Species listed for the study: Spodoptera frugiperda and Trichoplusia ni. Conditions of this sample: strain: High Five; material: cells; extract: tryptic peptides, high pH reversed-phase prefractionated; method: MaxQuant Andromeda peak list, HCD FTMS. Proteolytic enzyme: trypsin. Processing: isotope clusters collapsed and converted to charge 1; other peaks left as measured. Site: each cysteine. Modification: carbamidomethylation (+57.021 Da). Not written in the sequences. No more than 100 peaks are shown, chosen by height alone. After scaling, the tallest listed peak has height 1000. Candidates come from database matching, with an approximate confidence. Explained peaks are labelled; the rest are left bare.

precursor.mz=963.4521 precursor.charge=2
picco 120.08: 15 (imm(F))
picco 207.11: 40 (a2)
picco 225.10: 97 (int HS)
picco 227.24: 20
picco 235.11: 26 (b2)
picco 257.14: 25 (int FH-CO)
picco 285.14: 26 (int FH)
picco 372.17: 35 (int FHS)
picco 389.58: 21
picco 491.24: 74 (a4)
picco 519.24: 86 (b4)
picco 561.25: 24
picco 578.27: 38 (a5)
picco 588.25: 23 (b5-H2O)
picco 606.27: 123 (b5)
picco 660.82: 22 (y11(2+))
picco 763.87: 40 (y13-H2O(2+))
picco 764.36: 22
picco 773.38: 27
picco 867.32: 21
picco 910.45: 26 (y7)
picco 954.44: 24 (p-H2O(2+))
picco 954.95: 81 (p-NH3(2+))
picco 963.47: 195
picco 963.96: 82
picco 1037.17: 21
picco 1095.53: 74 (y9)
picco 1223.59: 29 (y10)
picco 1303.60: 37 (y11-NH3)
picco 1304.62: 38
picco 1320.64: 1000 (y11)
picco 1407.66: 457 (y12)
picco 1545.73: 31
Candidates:
- SFFHSPQGQEMYALQR | 90%
Modifications: none; Elemental formula: C86H124N24O25S; Mass error: +0.3 ppm; Bonds covered: 6 of 15; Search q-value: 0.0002; Neutral mass: 1924.890 Da; Residues whose order the peaks leave open: S1-F2, F3-H4, G8-Q9, E10-R16